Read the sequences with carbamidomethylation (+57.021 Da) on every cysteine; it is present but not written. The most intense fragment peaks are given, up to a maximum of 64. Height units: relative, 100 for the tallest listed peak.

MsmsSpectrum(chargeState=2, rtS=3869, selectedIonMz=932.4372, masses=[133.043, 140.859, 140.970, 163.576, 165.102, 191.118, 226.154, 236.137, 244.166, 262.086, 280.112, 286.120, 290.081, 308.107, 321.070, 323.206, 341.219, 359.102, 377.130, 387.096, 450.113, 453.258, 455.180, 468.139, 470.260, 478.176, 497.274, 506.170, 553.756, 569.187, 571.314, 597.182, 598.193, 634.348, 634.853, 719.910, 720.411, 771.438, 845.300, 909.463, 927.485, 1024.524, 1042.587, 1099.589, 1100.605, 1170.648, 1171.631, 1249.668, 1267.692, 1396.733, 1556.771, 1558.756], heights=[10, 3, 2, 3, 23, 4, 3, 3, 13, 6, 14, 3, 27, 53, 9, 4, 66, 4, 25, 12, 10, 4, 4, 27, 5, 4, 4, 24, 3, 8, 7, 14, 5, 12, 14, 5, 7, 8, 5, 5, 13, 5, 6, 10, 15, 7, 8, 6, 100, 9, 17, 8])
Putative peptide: FCCEPAGGLTSLTEPPK
Confidence: 0.99
Molecular formula: C80H126N20O27S2
Precursor mass error: +3.0 ppm
Bond coverage: 11 of 16
Source protein: NADH dehydrogenase [ubiquinone] flavoprotein 2, mitochondrial (Ndufv2, Q9D6J6)
Stretches of unproven order: F1-C2, G8-T10, S11-L12, P16-K17
Matched peaks: imm(C(cam)) (133.043); y2-H2O (226.154); y2 (244.166); int. CE-CO (262.086); a2 (280.112); int. CE (290.081); b2 (308.107); int. CC (321.070); y3-H2O (323.206); y3 (341.219); int. CCE (450.113); b3 (468.139); y4 (470.260); int. PAGGLT (497.274); a4 (569.187); y5 (571.314); b4 (597.182); y13^2+ (634.348); y13^2+ 13C (634.853); y7 (771.438); y10 (1042.587); y11 (1099.589); y12 (1170.648); y13-H2O (1249.668); y13 (1267.692); y14 (1396.733); y15 (1556.771)

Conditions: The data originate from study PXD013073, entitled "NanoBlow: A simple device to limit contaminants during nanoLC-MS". The biological material was derived from Mus musculus. Sample conditions: material: brain tryptic digest; dose: 100 ng peptide injected. The digesting enzyme was trypsin. Instrument = Q Exactive; fragmentation = HCD.